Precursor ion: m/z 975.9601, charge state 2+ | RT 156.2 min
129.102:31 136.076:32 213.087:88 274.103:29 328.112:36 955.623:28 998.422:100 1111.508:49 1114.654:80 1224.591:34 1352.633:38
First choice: SADPDIQLIC[Carbamidomethyl]DDSNIFK - 0.90
PTMs: carbamidomethylation on C10 | Molecular formula: C83H131N21O31S | Backbone bonds with an ion: 4 of 16 | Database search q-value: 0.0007 | Order taken from the database: S1-D3, P4-Q7, C10-K17
Interpreted peaks:
y8+: 998.422
y9+ +I: 1111.508
y10+ +L: 1224.591
b3+ +SAD: 274.103
y1-H2O+: 129.102
DP internal: 213.087
DPD internal: 328.112

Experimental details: The proteins underwent trypsin digestion. MS used: Q Exactive.